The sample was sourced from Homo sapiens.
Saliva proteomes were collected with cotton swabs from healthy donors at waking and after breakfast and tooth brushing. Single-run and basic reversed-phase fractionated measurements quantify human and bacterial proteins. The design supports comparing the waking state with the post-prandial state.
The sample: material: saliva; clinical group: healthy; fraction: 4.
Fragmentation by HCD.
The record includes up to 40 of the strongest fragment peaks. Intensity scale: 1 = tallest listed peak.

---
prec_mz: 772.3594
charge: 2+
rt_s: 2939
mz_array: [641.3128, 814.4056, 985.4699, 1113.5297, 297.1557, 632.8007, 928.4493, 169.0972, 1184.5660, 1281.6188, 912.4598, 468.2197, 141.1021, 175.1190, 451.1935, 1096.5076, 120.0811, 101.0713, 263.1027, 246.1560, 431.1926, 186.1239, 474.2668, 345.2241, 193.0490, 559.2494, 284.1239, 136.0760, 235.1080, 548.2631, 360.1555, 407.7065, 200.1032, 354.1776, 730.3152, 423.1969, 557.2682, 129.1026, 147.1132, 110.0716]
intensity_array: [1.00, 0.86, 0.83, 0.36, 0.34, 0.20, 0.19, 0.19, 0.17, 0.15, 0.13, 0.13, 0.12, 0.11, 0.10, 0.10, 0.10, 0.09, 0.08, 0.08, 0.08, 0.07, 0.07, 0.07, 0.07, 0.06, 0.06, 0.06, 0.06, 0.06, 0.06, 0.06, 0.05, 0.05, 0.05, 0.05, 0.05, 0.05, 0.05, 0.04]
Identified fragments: 175.1190 (y_1) | 246.1560 (y_2) | 345.2241 (y_3) | 474.2668 (y_4) | 814.4056 (y_7) | 407.7065 (y_7++) | 928.4493 (y_8) | 985.4699 (y_9) | 1113.5297 (y_10) | 557.2682 (y_10++) | 1184.5660 (y_11) | 1281.6188 (y_12) | 641.3128 (y_12++) | 263.1027 (b_2) | 360.1555 (b_3) | 431.1926 (b_4) | 559.2494 (b_5) | 730.3152 (b_7) | 1096.5076 (y_10-NH3) | 548.2631 (y_10-H2O++) | 632.8007 (y_12-NH3++) | 235.1080 (a_2) | 141.1021 (PA-CO internal) | 169.0972 (PA internal) | 200.1032 (AQ internal) | 284.1239 (DPA internal) | 297.1557 (PAQ internal) | 354.1776 (PAQG internal) | 468.2197 (PAQGN internal) | 101.0713 (imm(Q)) | 120.0811 (imm(F))
Ranking:
#1 FDPAQGNPNEEVAR	99%
Mods: none; Theoretical neutral mass: 1542.7063 Da; Explained intensity: 91%; Cleavages seen: 10 of 13; Measured neutral mass: 1542.704 Da; Residues whose order the peaks leave open: F1-D2, P8-E10